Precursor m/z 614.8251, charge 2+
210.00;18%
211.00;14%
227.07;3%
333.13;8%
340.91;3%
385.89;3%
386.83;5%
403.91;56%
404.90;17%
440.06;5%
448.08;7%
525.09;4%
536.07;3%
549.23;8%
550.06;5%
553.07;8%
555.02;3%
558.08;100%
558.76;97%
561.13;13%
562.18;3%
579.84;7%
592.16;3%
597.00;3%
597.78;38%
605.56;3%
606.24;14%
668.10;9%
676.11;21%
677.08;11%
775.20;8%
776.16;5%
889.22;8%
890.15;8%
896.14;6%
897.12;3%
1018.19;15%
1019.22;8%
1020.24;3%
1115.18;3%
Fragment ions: 333.13 y3, 448.08 y4, 561.13 y5, 676.11 y6, 775.20 y7, 889.22 y8, 1018.19 y9, 558.08 y10++, 553.07 b5, 668.10 b6, 896.14 b8, 549.23 y10-H2O++, 536.07 b5-NH3, 525.09 a5, 605.56 p-H2O++, 562.18 y5 iso1, 677.08 y6 iso1, 776.16 y7 iso1, 897.12 b8 iso1, 1019.22 y9 iso1
Best hit: LPENVDLDSVK, near certain
Calculated monoisotopic mass: 1227.6347 Da | Share of listed intensity explained: 45% | Bond coverage: 8 of 10 | Stretches of unproven order: S9-K11

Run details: Untargeted LC-MS runs of samples labelled Opuntia (prickly pear cactus), in two groups coded E and EndoR that were acquired on different occasions. Proteins were cut into peptides with trypsin. Fragmentation mode: CID. MS2 resolution: low (0.5 m/z tolerance).